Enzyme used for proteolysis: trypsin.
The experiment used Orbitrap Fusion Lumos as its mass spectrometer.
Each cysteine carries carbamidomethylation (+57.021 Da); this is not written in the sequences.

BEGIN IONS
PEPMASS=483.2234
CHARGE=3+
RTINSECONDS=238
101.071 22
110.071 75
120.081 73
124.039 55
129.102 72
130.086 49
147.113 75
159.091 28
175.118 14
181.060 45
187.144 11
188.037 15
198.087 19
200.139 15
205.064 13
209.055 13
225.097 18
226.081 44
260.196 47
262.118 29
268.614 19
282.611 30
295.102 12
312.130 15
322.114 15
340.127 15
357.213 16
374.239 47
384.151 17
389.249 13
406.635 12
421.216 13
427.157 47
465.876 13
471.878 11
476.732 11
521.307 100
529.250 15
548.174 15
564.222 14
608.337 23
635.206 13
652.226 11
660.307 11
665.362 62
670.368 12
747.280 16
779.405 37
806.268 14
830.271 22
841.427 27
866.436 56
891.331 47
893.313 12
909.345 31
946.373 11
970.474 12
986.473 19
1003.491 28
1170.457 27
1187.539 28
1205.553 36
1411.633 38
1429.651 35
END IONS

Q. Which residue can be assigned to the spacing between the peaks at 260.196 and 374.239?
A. A gap of 114.043 fits asparagine (N), residue mass 114.043.

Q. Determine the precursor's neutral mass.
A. From (m/z − 1.00728) × 3 we get 1446.648 Da.

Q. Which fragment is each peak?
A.
- a1, 101.071
- imm H, 110.071
- imm F, 120.081
- y1-H2O, 129.102
- y1-NH3, 130.086
- y1, 147.113
- b2-H2O, 225.097
- b2-NH3, 226.081
- y2, 260.196
- internal FN, 262.118
- b5-H2O++, 282.611
- b3-H2O, 312.130
- internal SDH-H2O, 322.114
- internal SDH, 340.127
- y3-NH3, 357.213
- y3, 374.239
- b4-H2O, 427.157
- y4, 521.307
- y5, 608.337
- b6-NH3, 652.226
- y12++, 660.307
- y6, 665.362
- y7, 779.405
- y8, 866.436
- b9-H2O, 909.345
- y9-NH3, 986.473
- y9, 1003.491
- b11-H2O, 1170.457
- y11-H2O, 1187.539
- y11, 1205.553

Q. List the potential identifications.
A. QNSDHSNGSFNLK (99%)